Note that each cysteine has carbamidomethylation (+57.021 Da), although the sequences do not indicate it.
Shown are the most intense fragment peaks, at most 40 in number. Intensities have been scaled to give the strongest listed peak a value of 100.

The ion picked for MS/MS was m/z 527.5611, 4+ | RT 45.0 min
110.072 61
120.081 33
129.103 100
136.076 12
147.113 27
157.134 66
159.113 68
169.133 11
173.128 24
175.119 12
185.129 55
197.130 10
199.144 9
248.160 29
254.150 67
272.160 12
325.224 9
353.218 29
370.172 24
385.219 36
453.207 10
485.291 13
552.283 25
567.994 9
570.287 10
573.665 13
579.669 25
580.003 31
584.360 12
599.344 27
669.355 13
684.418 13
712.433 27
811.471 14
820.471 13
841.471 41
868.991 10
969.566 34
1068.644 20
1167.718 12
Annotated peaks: 147.113 y(1) | 248.160 y(2) | 385.219 y(3) | 599.344 y(5) | 712.433 y(6) | 841.471 y(7) | 969.566 y(8) | 485.291 y(8)(2+) | 1068.644 y(9) | 1167.718 y(10) | 584.360 y(10)(2+) | 684.418 y(12)(2+) | 820.471 y(15)(2+) | 868.991 y(16)(2+) | 579.669 y(16)(3+) | 185.129 b(2) | 272.160 b(3) | 129.103 y(1)-H2O | 811.471 y(15)-H2O(2+) | 254.150 b(3)-H2O | 353.218 b(4)-H2O | 157.134 a(2) | 169.133 internal-VP-CO | 197.130 internal-VP | 199.144 internal-VV | 370.172 internal-PGSQ | 570.287 internal-PGSQTV | 110.072 Imm-H | 580.003 y(16)(3+) iso1
Candidate sequences: {"LASVPGSQTVVVKEITIHTK": 0.99}
Chemical formula: C94H163N25O29; Precursor mass error: +4.9 ppm; Species: Homo sapiens

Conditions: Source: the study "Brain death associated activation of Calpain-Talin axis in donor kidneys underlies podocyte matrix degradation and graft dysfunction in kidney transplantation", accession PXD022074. Origin (species): Homo sapiens. Recorded for this sample: run type: fraction series; material: kidney cortex biopsy, pooled; fraction: gel slice 06. Digestion: trypsin. The instrument used was Q Exactive HF.